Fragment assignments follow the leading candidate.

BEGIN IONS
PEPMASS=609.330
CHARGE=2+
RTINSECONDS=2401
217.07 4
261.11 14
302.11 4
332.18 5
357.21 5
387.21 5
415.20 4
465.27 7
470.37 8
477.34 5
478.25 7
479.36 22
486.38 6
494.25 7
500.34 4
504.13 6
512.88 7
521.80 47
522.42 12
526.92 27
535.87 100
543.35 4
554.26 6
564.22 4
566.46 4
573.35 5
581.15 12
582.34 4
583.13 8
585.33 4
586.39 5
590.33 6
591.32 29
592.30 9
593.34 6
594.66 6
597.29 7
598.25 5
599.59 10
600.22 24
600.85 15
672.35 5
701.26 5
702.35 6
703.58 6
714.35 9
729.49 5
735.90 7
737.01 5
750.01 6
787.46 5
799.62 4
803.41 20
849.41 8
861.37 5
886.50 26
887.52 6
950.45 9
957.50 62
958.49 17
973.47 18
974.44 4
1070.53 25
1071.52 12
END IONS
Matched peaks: y2 261.11, y3 332.18, b9^2 479.36, b10^2 535.87, precursor-18^2 600.22, b6 672.35, y6 702.35, b7 787.46, y7 849.41, b8 886.50, b8 13C 887.52, y8 950.45, b9 957.50, b9 13C 958.49, b10 1070.53, b10 13C 1071.52
First choice: GPLTFRDVAIE, probability 0.99
PTMs: none | Calculated monoisotopic mass: 1216.6452 Da | Matched intensity: 46% | Stretches of unproven order: G1-L3

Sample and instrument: MS/MS on Orbitrap Fusion ETD, fragmentation by CID. Low-resolution MS/MS; allow 0.5 m/z on fragment masses. The sample consists of synthetic peptides.